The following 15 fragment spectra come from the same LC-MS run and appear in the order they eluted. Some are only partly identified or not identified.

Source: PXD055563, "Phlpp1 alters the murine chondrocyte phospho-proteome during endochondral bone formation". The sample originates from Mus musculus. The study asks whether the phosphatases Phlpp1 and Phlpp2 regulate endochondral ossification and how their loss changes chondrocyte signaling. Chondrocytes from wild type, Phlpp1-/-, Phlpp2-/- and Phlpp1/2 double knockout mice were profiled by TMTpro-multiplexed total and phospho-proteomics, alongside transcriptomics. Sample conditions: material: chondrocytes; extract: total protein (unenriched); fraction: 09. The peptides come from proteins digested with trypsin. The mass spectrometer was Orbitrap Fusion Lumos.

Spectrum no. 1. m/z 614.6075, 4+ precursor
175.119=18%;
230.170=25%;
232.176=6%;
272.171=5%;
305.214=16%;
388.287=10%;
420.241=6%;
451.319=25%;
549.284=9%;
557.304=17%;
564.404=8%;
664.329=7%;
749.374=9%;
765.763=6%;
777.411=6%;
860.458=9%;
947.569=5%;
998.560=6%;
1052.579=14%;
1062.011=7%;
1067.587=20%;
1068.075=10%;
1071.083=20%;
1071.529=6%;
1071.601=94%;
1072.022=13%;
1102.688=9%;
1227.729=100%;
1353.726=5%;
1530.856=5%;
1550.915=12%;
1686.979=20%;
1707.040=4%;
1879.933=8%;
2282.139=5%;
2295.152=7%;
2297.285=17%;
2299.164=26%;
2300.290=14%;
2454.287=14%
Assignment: [+304.2071]-SNQN[+0.9840]GK[+304.2071]DLK[+304.2071]PSTPR
Conf.: 0.80
Close rivals: something unlisted (confidence 0.20)
Peaks accounted for:
* 175.12 = y(1)
* 272.17 = y(2)
* 305.21 = intact tag
* 557.30 = y(5)
* 749.37 = b(4)
* 1102.69 = y(7)
* 1353.73 = b(7)
* 1707.04 = y(10)

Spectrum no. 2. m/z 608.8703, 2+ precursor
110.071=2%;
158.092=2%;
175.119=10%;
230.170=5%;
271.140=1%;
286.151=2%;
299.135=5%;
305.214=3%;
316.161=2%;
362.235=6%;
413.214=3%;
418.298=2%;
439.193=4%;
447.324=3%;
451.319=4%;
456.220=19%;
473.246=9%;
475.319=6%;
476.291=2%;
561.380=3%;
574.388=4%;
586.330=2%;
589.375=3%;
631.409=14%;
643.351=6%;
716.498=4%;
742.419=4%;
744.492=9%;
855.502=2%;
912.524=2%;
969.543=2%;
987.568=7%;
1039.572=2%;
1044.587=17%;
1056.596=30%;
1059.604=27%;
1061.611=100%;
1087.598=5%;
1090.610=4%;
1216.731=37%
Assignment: [+304.2071]-GIVGLP[+15.9949]GQR
Conf.: 0.75
Close rivals: something unlisted (confidence 0.25)
Peaks accounted for:
* 158.09 = y(1)-NH3
* 175.12 = y(1)
* 286.15 = y(2)-NH3
* 299.14 = int P[+15.9949]GQ
* 305.21 = intact tag
* 362.24 = b(1)
* 447.32 = a(2)
* 456.22 = y(4)-NH3
* 473.25 = y(4)
* 475.32 = b(2)
* 574.39 = b(3)
* 586.33 = y(5)
* 631.41 = b(4)
* 643.35 = y(6)
* 716.50 = a(5)
* 742.42 = y(7)
* 744.49 = b(5)
* 855.50 = y(8)
* 1216.73 = p

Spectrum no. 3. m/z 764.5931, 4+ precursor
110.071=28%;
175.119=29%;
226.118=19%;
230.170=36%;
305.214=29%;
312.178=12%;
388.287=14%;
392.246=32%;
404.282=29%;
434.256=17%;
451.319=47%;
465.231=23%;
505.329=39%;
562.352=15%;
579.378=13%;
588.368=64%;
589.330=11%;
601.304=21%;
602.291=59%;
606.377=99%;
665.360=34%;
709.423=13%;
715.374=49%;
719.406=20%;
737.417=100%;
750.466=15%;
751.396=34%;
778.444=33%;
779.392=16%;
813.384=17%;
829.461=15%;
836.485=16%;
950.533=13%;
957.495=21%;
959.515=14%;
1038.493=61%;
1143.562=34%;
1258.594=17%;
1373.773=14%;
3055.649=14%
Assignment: [+304.2071]-SLTMVEDNEDDDEDGEELLHH[+15.9949]HR
Conf.: 0.70
Close rivals: something unlisted (confidence 0.30)
Peaks accounted for:
* 110.07 = immonium H
* 175.12 = y(1)
* 305.21 = intact tag
* 312.18 = y(2)
* 392.25 = b(1)
* 465.23 = y(3)
* 505.33 = b(2)
* 588.37 = b(3)-H2O
* 602.29 = y(4)
* 606.38 = b(3)
* 709.42 = a(4)
* 715.37 = y(5)
* 719.41 = b(4)-H2O
* 737.42 = b(4)
* 836.49 = b(5)
* 957.50 = y(7)
* 1143.56 = y(9)
* 1258.59 = y(10)

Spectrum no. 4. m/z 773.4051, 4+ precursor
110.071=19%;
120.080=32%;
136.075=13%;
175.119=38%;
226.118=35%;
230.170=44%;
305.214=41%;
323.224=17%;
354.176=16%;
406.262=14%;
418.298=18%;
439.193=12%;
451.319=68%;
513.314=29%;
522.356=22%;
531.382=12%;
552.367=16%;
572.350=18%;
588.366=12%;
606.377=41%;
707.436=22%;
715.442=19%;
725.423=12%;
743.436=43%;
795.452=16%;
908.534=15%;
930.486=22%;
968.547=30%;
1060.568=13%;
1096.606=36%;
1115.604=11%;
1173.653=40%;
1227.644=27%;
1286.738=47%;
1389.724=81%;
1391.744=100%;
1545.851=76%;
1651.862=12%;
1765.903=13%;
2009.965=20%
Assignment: [+304.2071]-TSRPENAIIYSN[+0.9840]NEDFQVGQAK[+304.2071]
Conf.: 0.70
Close rivals: [+304.2071]-TSRPENAIIYSNN[+0.9840]EDFQVGQAK[+304.2071] (confidence 0.20); something unlisted (confidence 0.10)
Peaks accounted for (best match):
* 120.08 = immonium F
* 136.08 = immonium Y
* 305.21 = intact tag
* 406.26 = b(1)
* 451.32 = y(1)
* 522.36 = y(2)
* 707.44 = y(4)
* 1060.57 = b(7)
* 1173.65 = b(8)
* 1286.74 = b(9)
* 1651.86 = b(12)
* 1765.90 = b(13)
* 2009.97 = b(15)

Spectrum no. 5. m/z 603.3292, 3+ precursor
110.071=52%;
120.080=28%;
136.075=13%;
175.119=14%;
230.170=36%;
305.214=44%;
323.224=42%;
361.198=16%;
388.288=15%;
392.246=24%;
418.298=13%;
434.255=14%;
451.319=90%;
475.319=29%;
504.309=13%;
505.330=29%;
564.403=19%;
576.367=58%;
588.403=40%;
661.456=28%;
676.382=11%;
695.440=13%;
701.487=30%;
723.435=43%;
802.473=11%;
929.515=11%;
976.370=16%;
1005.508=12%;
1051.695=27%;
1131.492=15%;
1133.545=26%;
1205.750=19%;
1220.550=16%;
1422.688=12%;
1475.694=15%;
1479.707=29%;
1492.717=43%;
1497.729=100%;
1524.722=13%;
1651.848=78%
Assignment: [+304.2071]-VDEMSQDIIK[+304.2071] plus a sodium ion in place of a proton (+21.982 Da), site not determined
Conf.: 0.40
Close rivals: something unlisted (confidence 0.60)
Peaks accounted for:
* 305.21 = intact tag
* 451.32 = y(1)
* 504.31 = y(6)++
* 564.40 = y(2)
* 1131.49 = b(7)

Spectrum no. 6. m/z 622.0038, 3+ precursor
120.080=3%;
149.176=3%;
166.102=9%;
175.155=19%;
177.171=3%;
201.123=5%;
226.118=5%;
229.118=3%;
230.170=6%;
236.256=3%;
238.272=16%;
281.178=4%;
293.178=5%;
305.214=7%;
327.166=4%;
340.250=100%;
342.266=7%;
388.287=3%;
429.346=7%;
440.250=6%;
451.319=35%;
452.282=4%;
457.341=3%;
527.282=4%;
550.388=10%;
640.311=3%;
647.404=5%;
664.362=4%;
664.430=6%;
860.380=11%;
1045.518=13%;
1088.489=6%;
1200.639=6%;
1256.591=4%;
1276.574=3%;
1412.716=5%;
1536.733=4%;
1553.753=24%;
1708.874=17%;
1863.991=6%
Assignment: [+304.2071]-FPDAGEDELLK[+304.2071] with a sodium ion in place of a proton (+21.982 Da) (unlocalised)
Conf.: 0.30
Close rivals: something unlisted (confidence 0.70)
Peaks accounted for:
* 120.08 = immonium F
* 305.21 = intact tag
* 451.32 = y(1)
* 452.28 = b(1)
* 664.36 = b(3)
* 1200.64 = y(8)
* 1412.72 = y(10)
* 1863.99 = p

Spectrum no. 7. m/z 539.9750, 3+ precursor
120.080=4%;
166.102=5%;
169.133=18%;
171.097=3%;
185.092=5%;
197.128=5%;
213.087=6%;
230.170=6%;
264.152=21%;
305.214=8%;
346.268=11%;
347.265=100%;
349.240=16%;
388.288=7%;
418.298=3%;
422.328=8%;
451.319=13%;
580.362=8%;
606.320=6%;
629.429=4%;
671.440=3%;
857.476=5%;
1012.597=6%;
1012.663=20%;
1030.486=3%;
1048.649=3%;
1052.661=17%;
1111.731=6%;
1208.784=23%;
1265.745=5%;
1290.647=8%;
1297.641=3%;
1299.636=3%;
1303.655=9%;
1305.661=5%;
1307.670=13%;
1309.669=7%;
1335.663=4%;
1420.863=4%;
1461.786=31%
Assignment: unknown

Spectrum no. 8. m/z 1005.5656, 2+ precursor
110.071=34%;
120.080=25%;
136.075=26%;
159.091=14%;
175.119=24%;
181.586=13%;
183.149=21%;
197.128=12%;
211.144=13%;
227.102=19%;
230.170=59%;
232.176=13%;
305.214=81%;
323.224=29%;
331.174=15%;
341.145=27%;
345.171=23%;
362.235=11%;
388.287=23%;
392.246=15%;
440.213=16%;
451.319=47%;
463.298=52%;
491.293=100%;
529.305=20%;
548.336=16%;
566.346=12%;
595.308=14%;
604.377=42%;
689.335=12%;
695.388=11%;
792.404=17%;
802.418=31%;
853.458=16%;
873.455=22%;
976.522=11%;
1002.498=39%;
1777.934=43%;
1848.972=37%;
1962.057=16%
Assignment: [+304.2071]-WLPVQDLGTEDK[+304.2071] isolated at M+1
Conf.: 0.99
Calculated monoisotopic mass: 2008.1126 Da
Peaks accounted for:
* 159.09 = immonium W
* 305.21 = intact tag
* 440.21 = int PVQD
* 451.32 = y(1)
* 463.30 = a(1)
* 491.29 = b(1)
* 548.34 = y(2)-H2O
* 566.35 = y(2)
* 604.38 = b(2)
* 695.39 = y(3)
* 853.46 = y(5)

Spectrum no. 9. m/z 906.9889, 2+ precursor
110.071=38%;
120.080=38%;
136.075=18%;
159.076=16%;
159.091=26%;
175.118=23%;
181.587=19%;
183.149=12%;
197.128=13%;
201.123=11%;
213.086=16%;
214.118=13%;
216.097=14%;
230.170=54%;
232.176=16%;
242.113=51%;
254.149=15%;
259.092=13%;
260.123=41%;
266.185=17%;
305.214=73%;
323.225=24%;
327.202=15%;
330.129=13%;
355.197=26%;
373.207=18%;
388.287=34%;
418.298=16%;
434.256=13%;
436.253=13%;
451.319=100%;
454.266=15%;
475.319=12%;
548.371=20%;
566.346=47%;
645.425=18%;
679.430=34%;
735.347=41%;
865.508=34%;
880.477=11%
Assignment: TGTLVEEAFWIDK[+304.2071]
Conf.: 0.99
Calculated monoisotopic mass: 1811.9630 Da
Peaks accounted for:
* 120.08 = immonium F
* 159.08 = b(2)
* 159.09 = immonium W
* 242.11 = b(3)-H2O
* 259.09 = int EE
* 260.12 = b(3)
* 305.21 = intact tag
* 330.13 = int EEA
* 355.20 = b(4)-H2O
* 373.21 = b(4)
* 451.32 = y(1)
* 454.27 = b(5)-H2O
* 566.35 = y(2)
* 679.43 = y(3)
* 865.51 = y(4)

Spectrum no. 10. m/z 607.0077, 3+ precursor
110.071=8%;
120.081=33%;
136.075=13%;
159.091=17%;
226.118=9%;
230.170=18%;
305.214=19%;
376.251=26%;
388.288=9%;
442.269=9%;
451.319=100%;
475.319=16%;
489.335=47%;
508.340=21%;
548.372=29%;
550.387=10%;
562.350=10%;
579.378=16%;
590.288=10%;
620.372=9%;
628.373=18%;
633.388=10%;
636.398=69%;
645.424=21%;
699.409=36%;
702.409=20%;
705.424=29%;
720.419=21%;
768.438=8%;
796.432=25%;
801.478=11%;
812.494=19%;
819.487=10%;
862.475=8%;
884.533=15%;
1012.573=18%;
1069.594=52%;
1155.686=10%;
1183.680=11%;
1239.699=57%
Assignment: [+304.2071]-ALFC[+57.0215]LDSAWK[+304.2071]
Conf.: 0.99
Calculated monoisotopic mass: 1817.9995 Da
Peaks accounted for:
* 120.08 = immonium F
* 159.09 = immonium W
* 305.21 = intact tag
* 376.25 = b(1)
* 451.32 = y(1)
* 489.34 = b(2)
* 620.37 = y(2)-NH3
* 636.40 = b(3)
* 768.44 = a(4)
* 796.43 = b(4)

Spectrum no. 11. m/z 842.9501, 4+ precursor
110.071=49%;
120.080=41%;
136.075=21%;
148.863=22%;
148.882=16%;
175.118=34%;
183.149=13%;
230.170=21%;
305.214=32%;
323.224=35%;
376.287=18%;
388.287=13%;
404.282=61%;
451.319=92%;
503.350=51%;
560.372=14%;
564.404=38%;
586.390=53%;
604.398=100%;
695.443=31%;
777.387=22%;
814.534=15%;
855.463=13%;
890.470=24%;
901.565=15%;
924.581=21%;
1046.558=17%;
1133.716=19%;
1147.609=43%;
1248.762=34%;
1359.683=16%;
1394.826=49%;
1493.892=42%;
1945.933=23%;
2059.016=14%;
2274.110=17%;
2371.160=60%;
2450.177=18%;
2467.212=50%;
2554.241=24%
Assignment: [+304.2071]-VVTPLSPPTNLHLEANPDTGVLTVSWER and a sodium ion in place of a proton (+21.982 Da), position not fixed by the fragments
Conf.: 0.90
Peaks accounted for:
* 110.07 = immonium H
* 175.12 = y(1)
* 305.21 = intact tag
* 376.29 = a(1)
* 404.28 = b(1)
* 503.35 = b(2)
* 586.39 = b(3)-H2O
* 604.40 = b(3)
* 777.39 = y(6)
* 814.53 = b(5)
* 890.47 = y(7)
* 901.57 = b(6)
* 1046.56 = y(9)
* 1147.61 = y(10)
* 1359.68 = y(12)
* 1945.93 = y(17)
* 2059.02 = y(18)
* 2274.11 = y(20)
* 2371.16 = y(21)

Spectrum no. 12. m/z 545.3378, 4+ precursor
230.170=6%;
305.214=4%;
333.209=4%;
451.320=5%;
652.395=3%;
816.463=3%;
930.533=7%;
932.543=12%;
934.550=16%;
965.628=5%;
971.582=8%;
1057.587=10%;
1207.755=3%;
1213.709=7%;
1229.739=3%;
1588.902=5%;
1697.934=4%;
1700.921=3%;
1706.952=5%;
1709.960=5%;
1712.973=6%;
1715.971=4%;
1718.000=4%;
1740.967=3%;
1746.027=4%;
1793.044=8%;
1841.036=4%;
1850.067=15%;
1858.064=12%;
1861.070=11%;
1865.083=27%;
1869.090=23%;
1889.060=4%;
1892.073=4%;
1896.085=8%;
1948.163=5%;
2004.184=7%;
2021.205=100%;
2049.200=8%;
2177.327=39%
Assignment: [+304.2071]-LK[+304.2071]DLEALLNSK[+304.2071] + a sodium ion in place of a proton (+21.982 Da) (site open)
Conf.: 0.40
Close rivals: something unlisted (confidence 0.60)
Peaks accounted for:
* 305.21 = intact tag
* 451.32 = y(1)
* 652.40 = y(3)
* 965.63 = b(3)
* 1213.71 = y(8)
* 1229.74 = b(5)

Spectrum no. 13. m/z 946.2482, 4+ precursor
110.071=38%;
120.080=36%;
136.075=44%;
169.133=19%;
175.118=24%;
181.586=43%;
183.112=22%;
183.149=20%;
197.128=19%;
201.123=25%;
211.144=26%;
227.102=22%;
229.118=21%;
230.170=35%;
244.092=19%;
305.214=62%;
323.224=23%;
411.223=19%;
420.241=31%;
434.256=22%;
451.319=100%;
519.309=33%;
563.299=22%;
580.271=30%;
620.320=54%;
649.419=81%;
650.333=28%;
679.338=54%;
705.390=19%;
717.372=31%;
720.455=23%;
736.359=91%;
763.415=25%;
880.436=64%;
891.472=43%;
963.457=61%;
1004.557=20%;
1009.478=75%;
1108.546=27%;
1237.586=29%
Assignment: [+304.2071]-EEGPYEVEVTYDGVPVPGSPFPLEAVAPTK[+304.2071]
Conf.: 0.90
Calculated monoisotopic mass: 3780.9635 Da
Peaks accounted for:
* 120.08 = immonium F
* 136.08 = immonium Y
* 169.13 = int VP-CO
* 183.11 = int VT-H2O
* 183.15 = int PL-CO
* 197.13 = int VP
* 201.12 = int VT
* 211.14 = int PL
* 229.12 = int EV
* 305.21 = intact tag
* 411.22 = int PLEA
* 434.26 = b(1)
* 451.32 = y(1)
* 563.30 = b(2)
* 620.32 = b(3)
* 649.42 = y(3)
* 717.37 = b(4)
* 720.46 = y(4)
* 880.44 = b(5)
* 1009.48 = b(6)
* 1108.55 = b(7)
* 1237.59 = b(8)

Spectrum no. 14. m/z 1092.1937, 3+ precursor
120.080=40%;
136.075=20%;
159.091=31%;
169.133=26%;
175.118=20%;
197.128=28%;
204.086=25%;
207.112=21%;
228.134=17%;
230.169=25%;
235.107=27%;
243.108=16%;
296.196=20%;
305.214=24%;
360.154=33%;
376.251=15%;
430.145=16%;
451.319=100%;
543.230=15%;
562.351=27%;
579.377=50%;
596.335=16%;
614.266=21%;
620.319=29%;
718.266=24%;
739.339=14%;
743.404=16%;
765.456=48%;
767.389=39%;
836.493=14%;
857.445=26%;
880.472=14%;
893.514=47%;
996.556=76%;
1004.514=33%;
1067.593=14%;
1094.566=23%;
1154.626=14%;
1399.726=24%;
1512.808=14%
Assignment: SFVQNYPVVSIEDPFDQDDWGAWQK[+304.2071]
Conf.: 0.90
Calculated monoisotopic mass: 3273.5579 Da
Peaks accounted for:
* 120.08 = immonium F
* 136.08 = immonium Y
* 159.09 = immonium W
* 207.11 = a(2)
* 235.11 = b(2)
* 296.20 = int PVV
* 305.21 = intact tag
* 360.15 = int DPF
* 451.32 = y(1)
* 562.35 = y(2)-NH3
* 579.38 = y(2)
* 718.27 = int PFDQDD
* 739.34 = b(6)
* 765.46 = y(3)
* 836.49 = y(4)
* 893.51 = y(5)

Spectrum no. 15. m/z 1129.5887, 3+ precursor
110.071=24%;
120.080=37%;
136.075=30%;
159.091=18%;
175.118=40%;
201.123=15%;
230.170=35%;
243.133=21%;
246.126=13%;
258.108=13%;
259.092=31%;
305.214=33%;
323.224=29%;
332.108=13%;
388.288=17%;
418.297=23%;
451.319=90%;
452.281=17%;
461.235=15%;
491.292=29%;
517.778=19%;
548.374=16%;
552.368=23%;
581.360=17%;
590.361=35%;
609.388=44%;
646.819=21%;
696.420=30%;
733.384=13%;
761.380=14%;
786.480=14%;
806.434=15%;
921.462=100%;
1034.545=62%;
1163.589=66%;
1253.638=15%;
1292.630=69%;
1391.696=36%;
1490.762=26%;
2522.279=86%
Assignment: [+304.2071]-WVSEDLEEVVC[+57.0215]IGSVAELEELSGTK[+304.2071]
Conf.: 0.99
Calculated monoisotopic mass: 3385.7460 Da
Peaks accounted for:
* 159.09 = immonium W
* 201.12 = int LS
* 243.13 = int LE
* 259.09 = int EE
* 305.21 = intact tag
* 332.11 = int SED
* 451.32 = y(1)
* 491.29 = b(1)
* 552.37 = y(2)
* 590.36 = b(2)
* 609.39 = y(3)
* 696.42 = y(4)
* 806.43 = b(4)
* 921.46 = b(5)
* 1034.55 = b(6)
* 1163.59 = b(7)
* 1292.63 = b(8)
* 1391.70 = b(9)
* 1490.76 = b(10)